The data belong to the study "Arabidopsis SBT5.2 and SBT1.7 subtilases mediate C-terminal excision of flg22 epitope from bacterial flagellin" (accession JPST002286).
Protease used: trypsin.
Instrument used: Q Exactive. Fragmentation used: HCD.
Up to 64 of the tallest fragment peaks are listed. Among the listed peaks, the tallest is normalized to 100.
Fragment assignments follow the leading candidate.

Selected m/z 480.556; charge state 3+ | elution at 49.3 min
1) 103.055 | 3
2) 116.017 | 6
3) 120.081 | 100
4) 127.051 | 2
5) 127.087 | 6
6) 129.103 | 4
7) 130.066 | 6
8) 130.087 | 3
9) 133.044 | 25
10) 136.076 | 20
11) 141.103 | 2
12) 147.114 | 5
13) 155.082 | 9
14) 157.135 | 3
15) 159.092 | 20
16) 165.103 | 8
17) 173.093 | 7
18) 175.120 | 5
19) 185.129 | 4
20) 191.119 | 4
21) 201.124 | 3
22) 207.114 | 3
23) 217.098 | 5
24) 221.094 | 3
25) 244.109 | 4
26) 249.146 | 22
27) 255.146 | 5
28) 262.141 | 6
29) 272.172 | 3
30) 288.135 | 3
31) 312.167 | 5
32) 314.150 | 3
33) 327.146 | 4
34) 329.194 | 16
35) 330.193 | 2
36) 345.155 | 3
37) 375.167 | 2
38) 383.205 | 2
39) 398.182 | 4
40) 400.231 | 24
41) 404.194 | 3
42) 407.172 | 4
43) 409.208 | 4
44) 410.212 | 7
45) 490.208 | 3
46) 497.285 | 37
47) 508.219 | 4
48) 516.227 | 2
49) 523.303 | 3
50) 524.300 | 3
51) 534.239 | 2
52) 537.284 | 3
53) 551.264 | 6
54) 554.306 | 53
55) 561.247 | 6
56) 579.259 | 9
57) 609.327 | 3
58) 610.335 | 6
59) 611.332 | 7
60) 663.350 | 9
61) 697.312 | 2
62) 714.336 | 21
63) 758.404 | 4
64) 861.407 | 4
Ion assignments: imm. F at 120.081, y6 at 554.306, y5 at 497.285, imm. C(cam) at 133.044, y4 at 400.231, y5(2+) at 249.146, y7 at 714.336, imm. Y at 136.076, imm. W at 159.092, y3 at 329.194, internal GP at 155.082, b5 at 579.259, y3(2+) at 165.103, internal TA at 173.093, internal GP-28 at 127.087, b5-18 at 561.247, a5 at 551.264, y2-17 at 255.146, y3-17 at 312.167, y1 at 175.120, internal GWT-18 at 327.146, internal GW at 244.109, y8 at 861.407, b4 at 508.219, b3 at 407.172, b2 at 221.094, y6-17 at 537.284, y2 at 272.172, b4-18 at 490.208, internal GWT at 345.155, internal WT at 288.135, y7-17 at 697.312, y4-17 at 383.205
Call: YGWTAFC[Carbamidomethyl]GPAGPR
Confidence: 0.99
Molecular formula: C66H90N18O17S; Share of listed intensity explained: 78%; Cleavages seen: 11 of 12; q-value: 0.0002; Precursor neutral mass: 1438.646 Da